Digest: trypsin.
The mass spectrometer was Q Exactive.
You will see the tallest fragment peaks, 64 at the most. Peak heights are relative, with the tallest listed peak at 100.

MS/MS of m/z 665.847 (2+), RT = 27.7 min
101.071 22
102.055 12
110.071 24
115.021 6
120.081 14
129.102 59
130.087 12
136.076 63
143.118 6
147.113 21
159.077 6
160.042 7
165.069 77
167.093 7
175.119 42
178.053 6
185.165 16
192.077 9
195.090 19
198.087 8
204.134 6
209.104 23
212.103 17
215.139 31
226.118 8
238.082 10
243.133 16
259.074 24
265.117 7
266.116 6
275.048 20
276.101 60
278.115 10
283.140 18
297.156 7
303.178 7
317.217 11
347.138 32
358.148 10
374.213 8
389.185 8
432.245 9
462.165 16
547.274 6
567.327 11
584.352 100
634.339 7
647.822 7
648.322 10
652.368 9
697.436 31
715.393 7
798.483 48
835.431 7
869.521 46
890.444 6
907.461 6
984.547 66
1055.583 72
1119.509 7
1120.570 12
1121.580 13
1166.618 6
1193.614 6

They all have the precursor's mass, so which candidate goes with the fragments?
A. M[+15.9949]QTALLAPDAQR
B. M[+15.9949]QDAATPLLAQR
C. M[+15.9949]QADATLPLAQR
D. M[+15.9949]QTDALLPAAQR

Option C. Number of matched b and y ions: 5 for A, 9 for B, 12 for C and 5 for D.

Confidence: highly likely
Labelled peaks:
| m/z | ion |
|---|---|
| 584.352 | y5+ |
| 1055.583 | y10+ |
| 984.547 | y9+ |
| 276.101 | b2+ |
| 798.483 | y7+ |
| 869.521 | y8+ |
| 175.119 | y1+ |
| 347.138 | b3+ |
| 215.139 | int TL |
| 697.436 | y6+ |
| 259.074 | b2-NH3+ |
| 101.071 | imm Q |
| 283.140 | b3-CH4SO+ |
| 212.103 | b2-CH4SO+ |
| 462.165 | b4+ |
| 567.327 | y5-NH3+ |
| 374.213 | y3+ |
| 303.178 | y2+ |
| 1166.618 | y11-NH3+ |